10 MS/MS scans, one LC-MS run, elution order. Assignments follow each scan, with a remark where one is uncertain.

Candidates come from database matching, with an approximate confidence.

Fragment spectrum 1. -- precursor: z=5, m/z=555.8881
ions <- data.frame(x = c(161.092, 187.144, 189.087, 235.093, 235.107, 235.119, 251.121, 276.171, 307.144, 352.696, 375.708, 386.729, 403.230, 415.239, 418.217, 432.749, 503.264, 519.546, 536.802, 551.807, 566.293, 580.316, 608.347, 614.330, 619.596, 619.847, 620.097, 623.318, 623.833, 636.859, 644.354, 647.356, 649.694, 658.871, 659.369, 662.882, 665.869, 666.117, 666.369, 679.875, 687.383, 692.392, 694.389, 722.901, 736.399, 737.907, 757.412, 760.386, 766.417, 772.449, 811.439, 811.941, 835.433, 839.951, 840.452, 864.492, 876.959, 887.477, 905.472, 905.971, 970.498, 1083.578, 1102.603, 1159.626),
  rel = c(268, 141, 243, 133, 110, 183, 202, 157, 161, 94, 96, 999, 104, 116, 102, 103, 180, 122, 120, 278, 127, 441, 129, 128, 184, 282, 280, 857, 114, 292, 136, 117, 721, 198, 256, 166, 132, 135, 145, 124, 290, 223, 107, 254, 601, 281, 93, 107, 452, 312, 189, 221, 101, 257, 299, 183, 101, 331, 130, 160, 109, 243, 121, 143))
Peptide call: STPHGKQVMMFSATLSK[Carbamidomethyl]DIRPVC[Carbamidomethyl]K (0.70) / other (0.30)
Labelled peaks: y(2) (307.144), y(4) (503.264), y(5) (659.369), y(6) (772.449), y(6)^2+ (386.729), y(7) (887.477), y(8)^2+ (536.802), y(9) (1159.626), y(9)^2+ (580.316), y(10)^2+ (636.859), y(11)^2+ (687.383), y(12)^2+ (722.901), y(13)^2+ (766.417), y(14)^2+ (839.951), y(15)^2+ (905.472), b(2) (189.087), y(13)-18^2+ (757.412), a(2) (161.092), y(14)^2+ isotope (840.452), y(15)^2+ isotope (905.971)

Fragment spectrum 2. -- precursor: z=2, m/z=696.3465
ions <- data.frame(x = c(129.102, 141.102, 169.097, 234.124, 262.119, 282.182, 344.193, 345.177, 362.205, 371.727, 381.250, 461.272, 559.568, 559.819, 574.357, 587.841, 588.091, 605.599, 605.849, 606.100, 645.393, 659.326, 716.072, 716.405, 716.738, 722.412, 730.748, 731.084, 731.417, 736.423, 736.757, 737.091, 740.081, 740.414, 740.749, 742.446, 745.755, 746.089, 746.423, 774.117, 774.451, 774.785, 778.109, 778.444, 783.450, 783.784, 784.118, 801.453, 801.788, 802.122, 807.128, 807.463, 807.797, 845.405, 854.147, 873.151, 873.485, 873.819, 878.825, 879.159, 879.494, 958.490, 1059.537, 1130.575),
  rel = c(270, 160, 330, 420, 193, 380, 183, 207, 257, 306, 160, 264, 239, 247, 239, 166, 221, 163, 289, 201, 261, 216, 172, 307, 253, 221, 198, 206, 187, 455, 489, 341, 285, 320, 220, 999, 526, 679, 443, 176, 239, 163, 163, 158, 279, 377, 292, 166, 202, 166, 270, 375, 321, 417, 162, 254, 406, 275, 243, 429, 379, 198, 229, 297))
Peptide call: unassigned

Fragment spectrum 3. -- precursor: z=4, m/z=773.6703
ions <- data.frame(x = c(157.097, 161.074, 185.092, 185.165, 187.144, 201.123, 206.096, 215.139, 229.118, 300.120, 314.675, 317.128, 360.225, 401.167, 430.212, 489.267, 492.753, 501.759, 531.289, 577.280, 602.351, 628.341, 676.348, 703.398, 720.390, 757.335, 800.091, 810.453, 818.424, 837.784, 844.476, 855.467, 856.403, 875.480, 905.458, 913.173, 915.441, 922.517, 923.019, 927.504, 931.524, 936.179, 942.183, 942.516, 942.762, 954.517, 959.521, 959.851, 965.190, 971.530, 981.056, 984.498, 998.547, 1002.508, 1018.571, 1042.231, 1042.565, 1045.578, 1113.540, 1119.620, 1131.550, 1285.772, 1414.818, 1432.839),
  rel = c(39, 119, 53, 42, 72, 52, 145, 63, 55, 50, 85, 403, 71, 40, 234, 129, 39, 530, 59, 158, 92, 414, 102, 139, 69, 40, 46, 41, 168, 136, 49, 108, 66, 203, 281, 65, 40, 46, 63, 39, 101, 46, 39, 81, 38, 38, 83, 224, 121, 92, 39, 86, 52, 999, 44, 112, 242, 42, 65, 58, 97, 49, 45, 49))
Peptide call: [Carbamidomethyl]-MQIFVKTLTGKTITLEVEPSDTIENVK (0.75) / other (0.25)
Labelled peaks: y(3) (360.225), y(4) (489.267), y(5) (602.351), y(6) (703.398), y(7) (818.424), y(8) (905.458), y(9) (1002.508), y(9)^2+ (501.759), y(10) (1131.550), b(2) (317.128), b(3) (430.212), b(4) (577.280), b(5) (676.348), b(8) (1018.571), b(9) (1119.620), b(16)^2+ (931.524), b(17)^2+ (981.056), b(18)^2+ (1045.578), y(9)-18 (984.498), y(9)-18^2+ (492.753), y(10)-18 (1113.540), b(16)-18^2+ (922.517), b(16)-17^2+ (923.019), a(1) (161.074), PS-28 internal (157.097), PS internal (185.092), TL-28 internal (187.144), EV-28 internal (201.123), TL internal (215.139), EV internal (229.118), PSD internal (300.120), PSDT internal (401.167)

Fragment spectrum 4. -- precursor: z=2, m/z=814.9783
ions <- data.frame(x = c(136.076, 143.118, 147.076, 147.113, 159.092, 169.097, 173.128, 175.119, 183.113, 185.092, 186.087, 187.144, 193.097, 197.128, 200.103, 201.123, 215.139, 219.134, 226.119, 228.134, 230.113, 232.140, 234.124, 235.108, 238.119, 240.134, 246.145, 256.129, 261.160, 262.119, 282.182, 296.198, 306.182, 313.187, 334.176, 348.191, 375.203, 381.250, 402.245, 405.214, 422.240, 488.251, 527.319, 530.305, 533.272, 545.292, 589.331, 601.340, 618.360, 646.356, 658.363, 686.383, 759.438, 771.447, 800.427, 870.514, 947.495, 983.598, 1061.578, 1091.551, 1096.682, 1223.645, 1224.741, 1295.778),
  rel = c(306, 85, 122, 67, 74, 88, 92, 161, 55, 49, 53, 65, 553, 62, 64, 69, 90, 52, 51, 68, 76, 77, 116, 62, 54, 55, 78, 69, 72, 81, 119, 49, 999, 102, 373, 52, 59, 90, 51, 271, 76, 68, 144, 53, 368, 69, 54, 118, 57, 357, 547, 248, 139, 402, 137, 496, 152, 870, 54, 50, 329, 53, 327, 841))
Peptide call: [Carbamidomethyl]-YIAQIIVLGAQAVGR (0.75) / other (0.25)
Labelled peaks: y(1) (175.119), y(2) (232.140), y(4) (402.245), y(5) (530.305), y(6) (601.340), y(7) (658.363), y(8) (771.447), y(9) (870.514), y(10) (983.598), y(11) (1096.682), y(12) (1224.741), y(13) (1295.778), b(2) (334.176), b(3) (405.214), b(4) (533.272), b(5) (646.356), b(6) (759.438), a(1) (193.097), a(2) (306.182), a(5) (618.360), AQ internal (200.103), AVG internal (228.134), IAQ internal (313.187), imm(Y) (136.076)

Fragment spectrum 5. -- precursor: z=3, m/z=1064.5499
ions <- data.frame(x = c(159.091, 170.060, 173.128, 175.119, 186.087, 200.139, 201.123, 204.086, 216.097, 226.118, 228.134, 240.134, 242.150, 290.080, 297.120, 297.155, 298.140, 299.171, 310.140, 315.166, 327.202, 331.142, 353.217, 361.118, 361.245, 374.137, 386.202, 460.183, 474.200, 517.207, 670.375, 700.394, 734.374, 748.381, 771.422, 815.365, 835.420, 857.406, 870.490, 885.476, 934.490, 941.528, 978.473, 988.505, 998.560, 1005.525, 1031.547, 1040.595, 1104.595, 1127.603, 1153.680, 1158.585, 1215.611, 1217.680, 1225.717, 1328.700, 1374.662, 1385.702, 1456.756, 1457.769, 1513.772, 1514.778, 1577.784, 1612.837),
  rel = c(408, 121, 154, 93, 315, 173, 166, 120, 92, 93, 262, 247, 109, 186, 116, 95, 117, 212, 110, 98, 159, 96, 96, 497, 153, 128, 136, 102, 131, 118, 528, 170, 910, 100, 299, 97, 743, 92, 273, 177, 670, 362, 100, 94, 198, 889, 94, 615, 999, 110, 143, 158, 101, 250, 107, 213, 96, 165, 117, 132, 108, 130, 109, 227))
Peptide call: GQLSNSGKLLC[Carbamidomethyl]GLGAGVC[Carbamidomethyl]EAIVAVTPM[Oxidation]ETIK isolated at M+2 (0.98)
Elemental formula: C135H233N37O45S3
Cleavages seen: 18 of 30
Labelled peaks: y(3) (361.245), y(6) (734.374), y(7) (835.420), y(8) (934.490), y(9) (1005.525), y(10) (1104.595), y(11) (1217.680), y(14) (1577.784), b(2) (186.087), b(3) (299.171), b(4) (386.202), b(9) (885.476), b(10) (998.560), b(11) (1158.585), b(12) (1215.611), b(13) (1328.700), b(15) (1456.756), b(16) (1513.772), b(17) (1612.837), y(6)-64 (670.375), y(7)-64 (771.422), y(8)-64 (870.490), y(9)-64 (941.528), y(9)-17 (988.505), y(10)-64 (1040.595), y(11)-64 (1153.680), b(16)-18^2+ (748.381), b(20)-17^2+ (978.473), LS-28 internal (173.128), LS internal (201.123), GLG internal (228.134), QL internal (242.150), C[Carbamidomethyl]E internal (290.080), LSN-18 internal (297.155), LSN internal (315.166), LC[Carbamidomethyl]G internal (331.142), C[Carbamidomethyl]EA internal (361.118), PM[Oxidation]E internal (374.137), VC[Carbamidomethyl]EA internal (460.183), C[Carbamidomethyl]EAI internal (474.200), b(15) isotope (1457.769), b(16) isotope (1514.778)

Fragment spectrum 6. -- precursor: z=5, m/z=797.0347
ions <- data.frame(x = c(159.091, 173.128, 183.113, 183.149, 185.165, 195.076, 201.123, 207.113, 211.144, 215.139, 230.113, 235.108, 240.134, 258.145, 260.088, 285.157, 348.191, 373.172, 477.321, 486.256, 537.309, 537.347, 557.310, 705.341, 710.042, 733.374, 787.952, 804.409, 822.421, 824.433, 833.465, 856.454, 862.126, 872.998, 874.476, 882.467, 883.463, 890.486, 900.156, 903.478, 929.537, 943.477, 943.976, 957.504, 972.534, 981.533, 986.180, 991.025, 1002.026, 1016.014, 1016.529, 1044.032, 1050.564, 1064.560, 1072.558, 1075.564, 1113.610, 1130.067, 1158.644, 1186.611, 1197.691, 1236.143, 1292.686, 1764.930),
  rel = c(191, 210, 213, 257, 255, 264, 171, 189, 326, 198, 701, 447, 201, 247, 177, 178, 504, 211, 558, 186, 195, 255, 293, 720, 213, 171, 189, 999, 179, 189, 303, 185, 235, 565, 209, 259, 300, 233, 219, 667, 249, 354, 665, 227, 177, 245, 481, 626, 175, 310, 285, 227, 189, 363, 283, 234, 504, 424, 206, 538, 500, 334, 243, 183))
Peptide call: YALVSAIAASGVPALVQSKGHVIDGVSEFPLVVSDEVQK isolated at M+1 (0.60) / other (0.40)
Labelled peaks: y(6) (705.341), y(7) (804.409), y(8) (903.478), y(10) (1113.610), y(10)^2+ (557.310), y(31)^3+ (1064.560), b(2) (235.108), b(3) (348.191), y(2)-17 (258.145), y(4)-17 (486.256), a(2) (207.113), AAS internal (230.113), GVSE internal (373.172)

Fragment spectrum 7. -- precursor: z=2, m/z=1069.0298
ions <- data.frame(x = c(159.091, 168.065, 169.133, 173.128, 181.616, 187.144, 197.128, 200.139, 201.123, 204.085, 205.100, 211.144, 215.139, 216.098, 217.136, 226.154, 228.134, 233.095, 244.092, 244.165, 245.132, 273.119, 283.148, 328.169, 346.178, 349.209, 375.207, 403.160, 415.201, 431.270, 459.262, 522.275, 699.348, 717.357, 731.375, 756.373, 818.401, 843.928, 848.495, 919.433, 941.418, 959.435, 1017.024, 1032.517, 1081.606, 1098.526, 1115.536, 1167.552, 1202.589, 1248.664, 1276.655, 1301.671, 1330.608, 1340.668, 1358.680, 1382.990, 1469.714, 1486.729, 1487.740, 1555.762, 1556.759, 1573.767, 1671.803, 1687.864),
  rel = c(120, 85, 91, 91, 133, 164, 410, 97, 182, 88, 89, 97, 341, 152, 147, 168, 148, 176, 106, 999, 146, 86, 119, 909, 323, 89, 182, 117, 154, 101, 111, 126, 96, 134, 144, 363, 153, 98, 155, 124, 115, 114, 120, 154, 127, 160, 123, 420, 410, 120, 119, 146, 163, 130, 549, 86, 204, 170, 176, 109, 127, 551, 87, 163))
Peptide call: unknown

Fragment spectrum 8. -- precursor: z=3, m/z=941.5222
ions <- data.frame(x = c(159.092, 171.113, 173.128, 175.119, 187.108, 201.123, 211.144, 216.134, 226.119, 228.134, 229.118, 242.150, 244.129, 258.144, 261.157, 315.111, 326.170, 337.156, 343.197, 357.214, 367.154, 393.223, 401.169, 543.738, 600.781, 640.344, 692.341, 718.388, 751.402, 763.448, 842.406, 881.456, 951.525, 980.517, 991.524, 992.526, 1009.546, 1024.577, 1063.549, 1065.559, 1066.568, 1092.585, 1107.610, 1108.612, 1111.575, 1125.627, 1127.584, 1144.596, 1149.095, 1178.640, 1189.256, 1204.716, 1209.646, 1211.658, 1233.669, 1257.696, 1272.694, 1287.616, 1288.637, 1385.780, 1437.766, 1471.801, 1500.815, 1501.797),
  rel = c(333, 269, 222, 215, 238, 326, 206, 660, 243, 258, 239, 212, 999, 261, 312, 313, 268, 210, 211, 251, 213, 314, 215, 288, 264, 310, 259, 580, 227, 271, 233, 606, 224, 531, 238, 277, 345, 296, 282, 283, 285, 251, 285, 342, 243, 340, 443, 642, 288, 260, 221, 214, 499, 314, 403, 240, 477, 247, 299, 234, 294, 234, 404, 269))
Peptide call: [Carbamidomethyl]-SVIPVRSDLTFLDLTVQQIEHLNK (0.55) / other (0.45)
Labelled peaks: y(2) (261.157), y(5) (640.344), y(8) (1009.546), y(9) (1108.612), y(10) (1209.646), y(12) (1437.766), y(21)^2+ (1233.669), b(2) (244.129), b(3) (357.214), b(9) (1024.577), b(10) (1125.627), b(11) (1272.694), b(12) (1385.780), b(13) (1500.815), y(8)-18 (991.524), y(8)-17 (992.526), b(2)-18 (226.119), b(10)-18 (1107.610), a(2) (216.134)

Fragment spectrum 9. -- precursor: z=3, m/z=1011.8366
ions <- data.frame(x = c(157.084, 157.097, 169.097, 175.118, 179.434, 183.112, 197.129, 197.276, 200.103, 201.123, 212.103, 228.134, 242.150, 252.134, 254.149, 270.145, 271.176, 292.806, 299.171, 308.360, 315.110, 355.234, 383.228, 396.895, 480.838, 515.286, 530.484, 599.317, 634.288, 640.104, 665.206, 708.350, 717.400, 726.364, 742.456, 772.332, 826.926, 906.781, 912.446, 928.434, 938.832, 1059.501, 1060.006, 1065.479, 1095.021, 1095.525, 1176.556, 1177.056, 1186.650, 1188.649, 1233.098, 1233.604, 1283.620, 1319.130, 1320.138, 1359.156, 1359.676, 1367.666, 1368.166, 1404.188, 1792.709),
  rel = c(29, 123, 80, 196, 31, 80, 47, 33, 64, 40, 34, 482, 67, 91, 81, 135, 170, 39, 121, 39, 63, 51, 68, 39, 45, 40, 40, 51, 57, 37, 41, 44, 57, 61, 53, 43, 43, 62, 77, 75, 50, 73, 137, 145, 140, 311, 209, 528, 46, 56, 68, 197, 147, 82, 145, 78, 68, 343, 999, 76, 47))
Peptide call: VGAAPATLYAVYSEFARSIPGFQQMSDR isolated at M+1 (0.90)
Elemental formula: C136H206N36O41S
Cleavages seen: 12 of 27
Labelled peaks: y(1) (175.118), y(9) (1065.479), y(16)^2+ (928.434), y(18)^2+ (1059.501), y(19)^2+ (1095.021), y(20)^2+ (1176.556), y(21)^2+ (1233.098), y(22)^2+ (1283.620), y(23)^2+ (1319.130), y(24)^2+ (1367.666), b(2) (157.097), b(3) (228.134), b(4) (299.171), y(24)-17^2+ (1359.156), b(25)-17^2+ (1320.138), a(4) (271.176), GAA internal (200.103), PAT-18 internal (252.134), PAT internal (270.145), PATL internal (383.228), y(18)^2+ isotope (1060.006), y(19)^2+ isotope (1095.525), y(20)^2+ isotope (1177.056), y(21)^2+ isotope (1233.604), y(24)^2+ isotope (1368.166)

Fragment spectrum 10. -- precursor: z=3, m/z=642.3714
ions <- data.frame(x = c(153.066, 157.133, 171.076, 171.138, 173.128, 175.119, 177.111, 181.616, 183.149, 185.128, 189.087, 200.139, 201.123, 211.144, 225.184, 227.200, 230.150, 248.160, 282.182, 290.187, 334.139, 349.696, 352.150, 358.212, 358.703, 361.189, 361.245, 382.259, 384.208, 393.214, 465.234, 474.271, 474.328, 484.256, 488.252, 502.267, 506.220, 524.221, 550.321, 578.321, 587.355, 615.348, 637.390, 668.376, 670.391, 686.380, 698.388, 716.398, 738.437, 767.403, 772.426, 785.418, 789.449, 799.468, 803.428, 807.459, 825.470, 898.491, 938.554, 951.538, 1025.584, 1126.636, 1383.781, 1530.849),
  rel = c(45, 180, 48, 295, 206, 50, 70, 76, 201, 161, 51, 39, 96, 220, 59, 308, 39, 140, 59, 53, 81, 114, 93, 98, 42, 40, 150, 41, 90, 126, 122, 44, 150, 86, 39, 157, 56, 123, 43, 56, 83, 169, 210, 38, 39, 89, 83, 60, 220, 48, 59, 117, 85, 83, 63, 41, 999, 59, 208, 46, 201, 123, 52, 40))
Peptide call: LAPIFSGLTSISTYLLTK (0.99)
Elemental formula: C91H149N19O26
Cleavages seen: 14 of 17
Labelled peaks: y(2) (248.160), y(3) (361.245), y(4) (474.328), y(5) (637.390), y(6) (738.437), y(7) (825.470), y(8) (938.554), y(9) (1025.584), y(10) (1126.636), y(13) (1383.781), y(14) (1530.849), b(2) (185.128), b(3) (282.182), b(7) (686.380), b(8) (799.468), y(2)-18 (230.150), y(7)-18 (807.459), b(7)-18 (668.376), a(2) (157.133), TS-18 internal (171.076), SI-28 internal (173.128), PI-28 internal (183.149), TS internal (189.087), SI internal (201.123), PI internal (211.144), STY-18 internal (334.139), STY internal (352.150), PIF internal (358.212), ISTY internal (465.234), PIFSG internal (502.267), PIFSGL internal (615.348)

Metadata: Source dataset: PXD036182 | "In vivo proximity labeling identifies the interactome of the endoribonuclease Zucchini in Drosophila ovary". The sample was prepared from Drosophila melanogaster. Cleavage enzyme: trypsin. Instrument: Orbitrap Eclipse, HCD.